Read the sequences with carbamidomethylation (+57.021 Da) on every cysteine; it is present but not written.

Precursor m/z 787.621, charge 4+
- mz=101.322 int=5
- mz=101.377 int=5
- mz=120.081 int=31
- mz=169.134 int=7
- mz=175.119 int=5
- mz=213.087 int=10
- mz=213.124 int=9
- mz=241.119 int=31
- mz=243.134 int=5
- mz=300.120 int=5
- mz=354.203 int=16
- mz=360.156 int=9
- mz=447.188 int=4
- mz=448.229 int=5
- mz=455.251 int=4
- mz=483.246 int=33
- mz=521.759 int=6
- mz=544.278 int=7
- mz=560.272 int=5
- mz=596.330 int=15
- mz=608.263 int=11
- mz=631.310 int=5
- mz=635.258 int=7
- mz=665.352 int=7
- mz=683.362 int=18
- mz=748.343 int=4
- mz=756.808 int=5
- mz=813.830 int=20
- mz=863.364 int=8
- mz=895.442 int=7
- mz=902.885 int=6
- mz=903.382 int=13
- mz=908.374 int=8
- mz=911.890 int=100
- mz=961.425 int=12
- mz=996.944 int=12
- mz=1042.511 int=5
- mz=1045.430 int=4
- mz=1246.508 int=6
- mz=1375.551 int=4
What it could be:
#1 [Delta:H(2)C(2)]-VDLEISPDFLAVPVGGHENSHCICGNER, probability 90%
Modified residues: an acetaldehyde adduct on the N-terminus
Calculated mass: 3146.4550 Da
Explained intensity: 93%
Bonds covered: 20 of 27
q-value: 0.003
Protein: Pregnancy zone protein (Pzp, Q61838)
Residues the ladder does not order: V1-D2, P7-D8, N19-S20, C24-E27
Matched peaks: 120.081 [imm(F)], 175.119 [y1], 213.087 [int PD], 213.124 [a2], 241.119 [b2], 243.134 [int LE], 300.120 [int SPD], 354.203 [b3], 360.156 [int PDF], 447.188 [int SPDF], 448.229 [int PVGGH], 455.251 [a4], 483.246 [b4], 544.278 [int PDFLA], 596.330 [b5], 608.263 [y16 3+], 635.258 [y5], 665.352 [b6-H2O], 683.362 [b6], 748.343 [y6], 756.808 [y12 2+], 813.830 [y14 2+], 863.364 [y15 2+], 895.442 [b8], 902.885 [y16-H2O 2+], 903.382 [y16-NH3 2+], 908.374 [y7], 911.890 [y16 2+], 961.425 [y17 2+], 996.944 [y18 2+], 1042.511 [b9], 1045.430 [y8], 1246.508 [y10], 1375.551 [y11]

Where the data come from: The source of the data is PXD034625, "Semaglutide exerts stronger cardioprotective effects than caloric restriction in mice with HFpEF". Organism(s): Mus musculus. Experimental condition: material: blood plasma. Enzymatic digestion was performed using trypsin. Spectra were acquired by HCD fragmentation.